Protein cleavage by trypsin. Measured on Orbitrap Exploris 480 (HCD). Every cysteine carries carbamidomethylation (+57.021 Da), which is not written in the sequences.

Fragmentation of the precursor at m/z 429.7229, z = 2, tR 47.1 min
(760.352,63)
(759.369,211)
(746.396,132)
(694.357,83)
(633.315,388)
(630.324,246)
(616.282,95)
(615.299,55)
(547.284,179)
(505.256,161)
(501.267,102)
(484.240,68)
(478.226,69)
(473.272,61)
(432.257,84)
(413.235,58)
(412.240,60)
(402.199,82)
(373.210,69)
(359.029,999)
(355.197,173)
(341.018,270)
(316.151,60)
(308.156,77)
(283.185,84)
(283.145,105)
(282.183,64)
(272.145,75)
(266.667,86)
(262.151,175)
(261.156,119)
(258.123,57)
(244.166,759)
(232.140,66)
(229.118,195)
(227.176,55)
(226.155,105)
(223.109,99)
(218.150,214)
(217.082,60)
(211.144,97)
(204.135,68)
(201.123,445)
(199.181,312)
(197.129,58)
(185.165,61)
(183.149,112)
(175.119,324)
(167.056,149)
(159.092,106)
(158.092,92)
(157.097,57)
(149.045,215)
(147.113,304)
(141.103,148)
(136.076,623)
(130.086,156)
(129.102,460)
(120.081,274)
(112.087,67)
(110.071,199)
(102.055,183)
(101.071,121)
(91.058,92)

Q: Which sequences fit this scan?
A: VEAWEPK
Probability correct: 0.98

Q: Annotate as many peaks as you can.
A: 244.166: y2, 129.102: y1-H2O, 201.123: a2, 147.113: y1, 630.324: y5, 759.369: y6, 229.118: b2, 102.055: E immonium, 355.197: y3-H2O, 130.086: y1-NH3, 159.092: W immonium, 226.155: y2-H2O, 373.210: y3

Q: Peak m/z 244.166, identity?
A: m/z: 244.166 | Ion: y2 | Description: the last 2 residues (PK), charge 1+

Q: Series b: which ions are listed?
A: b2.

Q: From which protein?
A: NADH dehydrogenase [ubiquinone] 1 alpha subcomplex subunit 12 (101739119, A0A8R2AHP5), residues 134 to 140.

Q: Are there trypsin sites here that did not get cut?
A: No site was missed.